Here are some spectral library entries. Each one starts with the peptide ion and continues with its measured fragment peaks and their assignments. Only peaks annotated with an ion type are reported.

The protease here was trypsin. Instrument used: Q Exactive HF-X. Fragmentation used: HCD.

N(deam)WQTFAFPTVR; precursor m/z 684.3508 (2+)
101.07 | 11% Imm-Q;
120.08 | 65% Imm-F;
159.09 | 7% Imm-W;
175.12 | 16% y1;
274.12 | 36% a2;
284.11 | 10% b2-H2O;
302.12 | 28% b2;
430.17 | 10% b3;
455.27 | 7% y4-NH3;
469.76 | 9% y8^2+;
472.29 | 44% y4;
513.22 | 7% b4-H2O;
524.79 | 16% y9-H2O^2+;
619.36 | 29% y5;
690.40 | 40% y6;
837.47 | 37% y7;
938.51 | 100% y8;
1049.56 | 8% y9-NH3;
1066.58 | 13% y9
Confidence: 98%

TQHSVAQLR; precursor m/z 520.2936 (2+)
101.07 | 2% Imm-Q;
110.07 | 49% Imm-H;
112.09 | 1% Imm-R-NH3;
158.10 | 2% y1-NH3;
175.12 | 11% y1;
202.12 | 3% a2;
212.11 | 3% b2-H2O;
213.09 | 5% b2-NH3;
225.10 | 11% int. HS;
230.12 | 25% b2;
271.18 | 2% y2-NH3;
288.21 | 3% y2;
349.17 | 8% b3-H2O;
350.15 | 2% b3-NH3;
367.18 | 22% b3;
396.73 | 44% y7-H2O^2+;
405.74 | 100% y7^2+;
416.27 | 6% y3;
436.20 | 2% b4-H2O;
454.21 | 5% b4;
460.77 | 10% y8-H2O^2+;
461.26 | 10% y8-NH3^2+;
469.77 | 2% y8^2+;
487.30 | 21% y4;
511.29 | 16% prec-H2O^2+;
535.27 | 2% b5-H2O;
553.27 | 2% b5;
586.37 | 26% y5;
655.40 | 2% y6-H2O;
673.41 | 88% y6;
792.46 | 5% y7-H2O;
793.45 | 4% y7-NH3;
810.47 | 76% y7
Confidence: 99%

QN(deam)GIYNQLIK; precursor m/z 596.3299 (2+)
101.07 | 29% a1;
129.10 | 30% y1-H2O;
130.09 | 29% y1-NH3;
136.08 | 28% Imm-Y;
143.12 | 28% int. GI-CO;
147.11 | 56% y1;
171.11 | 7% int. GI;
216.10 | 9% a2;
226.09 | 15% b2-H2O;
227.07 | 17% b2-NH3;
243.11 | 12% int. NQ;
244.10 | 18% b2;
260.20 | 25% y2;
283.11 | 16% b3-H2O;
301.12 | 20% b3;
356.20 | 12% int. NQL;
373.29 | 14% y3;
396.19 | 9% b4-H2O;
397.18 | 16% b4-NH3;
406.18 | 15% int. YNQ;
484.32 | 7% y4-NH3;
501.35 | 9% y4;
519.26 | 15% int. IYNQ;
587.32 | 69% prec-H2O^2+;
615.39 | 33% y5;
778.46 | 100% y6;
801.36 | 18% b7-H2O;
802.35 | 11% b7-NH3;
914.45 | 16% b8-H2O;
915.44 | 9% b8-NH3;
948.56 | 27% y8;
1063.58 | 9% y9
Confidence: 99%